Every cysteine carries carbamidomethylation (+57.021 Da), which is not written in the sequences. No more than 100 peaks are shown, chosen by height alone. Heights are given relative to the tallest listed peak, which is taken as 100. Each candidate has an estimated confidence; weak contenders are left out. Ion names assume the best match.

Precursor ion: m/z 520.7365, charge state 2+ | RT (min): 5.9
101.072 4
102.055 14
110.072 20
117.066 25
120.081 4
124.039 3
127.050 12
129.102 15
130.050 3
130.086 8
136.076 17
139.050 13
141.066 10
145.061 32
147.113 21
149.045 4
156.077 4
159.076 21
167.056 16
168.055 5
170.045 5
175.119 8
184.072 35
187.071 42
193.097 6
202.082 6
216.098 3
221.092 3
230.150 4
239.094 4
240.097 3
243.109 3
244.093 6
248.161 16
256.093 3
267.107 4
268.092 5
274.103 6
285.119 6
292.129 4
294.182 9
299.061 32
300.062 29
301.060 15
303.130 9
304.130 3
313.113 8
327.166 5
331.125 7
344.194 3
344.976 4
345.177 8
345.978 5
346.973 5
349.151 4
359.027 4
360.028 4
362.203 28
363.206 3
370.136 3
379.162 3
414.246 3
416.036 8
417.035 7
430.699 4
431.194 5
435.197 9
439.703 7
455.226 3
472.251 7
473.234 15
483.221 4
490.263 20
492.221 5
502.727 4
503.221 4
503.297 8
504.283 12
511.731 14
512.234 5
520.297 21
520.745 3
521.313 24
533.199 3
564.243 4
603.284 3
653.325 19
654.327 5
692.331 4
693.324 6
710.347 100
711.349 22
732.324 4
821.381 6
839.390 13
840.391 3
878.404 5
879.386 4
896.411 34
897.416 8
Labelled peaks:
- 101.072: imm(Q)
- 102.055: imm(E)
- 117.066: a2
- 127.050: b2-H2O
- 129.102: y1-H2O
- 130.086: y1-NH3
- 136.076: imm(Y)
- 145.061: b2
- 147.113: y1
- 159.076: internal GE-CO
- 184.072: b3-H2O
- 187.071: internal GE
- 193.097: internal GY-CO
- 202.082: b3
- 216.098: internal NT
- 221.092: internal GY
- 230.150: y2-H2O
- 243.109: internal QN
- 244.093: internal GEG
- 248.161: y2
- 256.093: internal SGE-H2O
- 274.103: internal SGE
- 292.129: internal YQ
- 303.130: a4
- 313.113: b4-H2O
- 327.166: y5++
- 331.125: b4
- 344.194: y3-H2O
- 345.177: y3-NH3
- 349.151: internal GYQ
- 362.203: y3
- 363.206: y3 M+1
- 370.136: b5-H2O
- 439.703: y8-H2O++
- 472.251: y4-H2O
- 473.234: y4-NH3
- 483.221: y9-H2O++
- 490.263: y4
- 492.221: y9++
- 511.731: precursor-H2O++
- 512.234: precursor-H2O++ M+1
- 533.199: b6-H2O
- 653.325: y5
- 654.327: y5 M+1
- 692.331: y6-H2O
- 693.324: y6-NH3
- 710.347: y6
- 711.349: y6 M+1
- 821.381: y7-H2O
- 839.390: y7
- 840.391: y7 M+1
- 878.404: y8-H2O
- 879.386: y8-NH3
- 896.411: y8
- 897.416: y8 M+1
First choice: GSGEGYQNTK - 0.99
Mods: none
Precursor error: +1.3 ppm
Matched intensity: 66%
Bond coverage: 9 of 9
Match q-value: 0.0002
Protein match: 33 kDa subunit of oxygen evolving system of photosystem II (AXG93_4295s1910, A0A176WD99)
Observed mass: 1039.458 Da

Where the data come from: The sample was taken from Marchantia polymorpha. Recorded for this sample: run type: fraction series; material: thallus with rhizoids; pooled conditions: Tak-1, Tak-2, Mpfer-1, Mpmri-1; extract: strong cation exchange fractionation; fraction: SCX fraction 7. The proteins underwent trypsin digestion. Measured on Q Exactive Plus (HCD).